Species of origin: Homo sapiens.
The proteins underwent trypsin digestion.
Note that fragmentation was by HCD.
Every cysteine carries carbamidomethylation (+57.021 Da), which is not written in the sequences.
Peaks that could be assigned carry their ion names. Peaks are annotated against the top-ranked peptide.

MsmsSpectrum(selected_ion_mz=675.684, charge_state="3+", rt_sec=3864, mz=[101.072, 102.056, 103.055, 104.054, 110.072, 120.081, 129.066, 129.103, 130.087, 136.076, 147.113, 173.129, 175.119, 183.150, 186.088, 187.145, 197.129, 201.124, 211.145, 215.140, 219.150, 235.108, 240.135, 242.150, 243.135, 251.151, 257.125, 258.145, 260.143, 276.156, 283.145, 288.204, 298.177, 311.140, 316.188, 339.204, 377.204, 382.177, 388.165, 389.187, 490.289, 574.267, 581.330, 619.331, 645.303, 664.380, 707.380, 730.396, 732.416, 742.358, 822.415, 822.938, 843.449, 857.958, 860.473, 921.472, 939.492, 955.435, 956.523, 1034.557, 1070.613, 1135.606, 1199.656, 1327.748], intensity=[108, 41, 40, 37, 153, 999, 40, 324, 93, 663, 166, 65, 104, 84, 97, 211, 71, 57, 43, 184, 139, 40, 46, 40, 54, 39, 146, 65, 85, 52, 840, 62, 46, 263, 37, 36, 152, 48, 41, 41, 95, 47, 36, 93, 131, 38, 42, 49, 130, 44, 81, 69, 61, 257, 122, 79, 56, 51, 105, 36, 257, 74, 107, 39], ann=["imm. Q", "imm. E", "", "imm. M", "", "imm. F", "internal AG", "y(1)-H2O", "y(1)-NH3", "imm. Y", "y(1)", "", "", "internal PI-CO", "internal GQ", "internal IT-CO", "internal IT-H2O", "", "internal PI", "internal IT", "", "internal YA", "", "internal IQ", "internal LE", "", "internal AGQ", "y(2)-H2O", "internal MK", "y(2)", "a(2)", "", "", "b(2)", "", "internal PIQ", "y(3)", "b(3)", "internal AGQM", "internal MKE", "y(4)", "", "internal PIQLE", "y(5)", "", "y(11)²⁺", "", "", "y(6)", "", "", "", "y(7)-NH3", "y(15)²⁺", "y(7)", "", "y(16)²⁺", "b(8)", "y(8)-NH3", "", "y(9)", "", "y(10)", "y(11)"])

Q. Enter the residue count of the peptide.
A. The peptide is 17 residues long.

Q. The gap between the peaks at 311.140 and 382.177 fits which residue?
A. The gap amounts to 71.037; the matching residue is alanine (A) at residue mass 71.037.

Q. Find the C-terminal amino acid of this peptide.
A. K = lysine.

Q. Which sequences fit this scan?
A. FYAGQMKEPIQLEITEK [firm]

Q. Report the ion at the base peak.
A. The peak at m/z 120.081 comes from imm. F, that is, the immonium ion of phenylalanine.

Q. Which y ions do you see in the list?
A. y1, y2, y3, y4, y5, y6, y7, y9, y10, y11, y15 and y16.

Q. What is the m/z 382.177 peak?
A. Assignment for m/z 382.177: b(3), i.e. the first 3 residues (FYA), charge 1+.